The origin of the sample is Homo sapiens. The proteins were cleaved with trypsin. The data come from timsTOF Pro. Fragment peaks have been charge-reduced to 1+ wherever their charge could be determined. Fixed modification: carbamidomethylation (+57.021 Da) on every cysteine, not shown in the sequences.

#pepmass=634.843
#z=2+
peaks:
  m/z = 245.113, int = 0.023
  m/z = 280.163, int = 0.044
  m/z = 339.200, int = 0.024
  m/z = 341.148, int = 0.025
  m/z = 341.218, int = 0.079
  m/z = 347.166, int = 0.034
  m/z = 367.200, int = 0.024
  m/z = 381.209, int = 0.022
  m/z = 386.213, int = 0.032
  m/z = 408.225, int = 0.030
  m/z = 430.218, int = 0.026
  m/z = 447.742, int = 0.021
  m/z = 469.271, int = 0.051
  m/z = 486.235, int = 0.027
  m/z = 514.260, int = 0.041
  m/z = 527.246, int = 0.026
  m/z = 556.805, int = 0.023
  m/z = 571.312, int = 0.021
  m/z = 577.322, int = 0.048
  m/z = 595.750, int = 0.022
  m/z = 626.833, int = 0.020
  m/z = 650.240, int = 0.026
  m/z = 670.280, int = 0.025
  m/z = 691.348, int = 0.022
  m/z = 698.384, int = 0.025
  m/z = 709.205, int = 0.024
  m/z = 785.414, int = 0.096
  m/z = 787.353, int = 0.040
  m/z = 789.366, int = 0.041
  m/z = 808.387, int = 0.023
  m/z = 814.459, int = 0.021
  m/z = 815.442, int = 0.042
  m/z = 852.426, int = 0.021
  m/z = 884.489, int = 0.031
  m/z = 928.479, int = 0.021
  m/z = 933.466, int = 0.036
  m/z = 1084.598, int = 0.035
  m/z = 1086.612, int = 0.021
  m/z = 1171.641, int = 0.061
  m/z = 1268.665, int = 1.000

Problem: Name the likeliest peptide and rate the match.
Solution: PSISVSTQQPPK (almost certain, 99%)

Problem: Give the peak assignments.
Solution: 280.163 [b3-H2O]; 341.218 [y3]; 367.200 [b4-H2O]; 469.271 [y4]; 571.312 [b6]; 577.322 [y11-H2O^2]; 698.384 [y6]; 785.414 [y7]; 884.489 [y8]; 928.479 [b9]; 1084.598 [y10]; 1171.641 [y11]

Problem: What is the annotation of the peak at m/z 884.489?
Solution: At m/z 884.489: y8, corresponding to the last 8 residues (VSTQQPPK), charge 1+.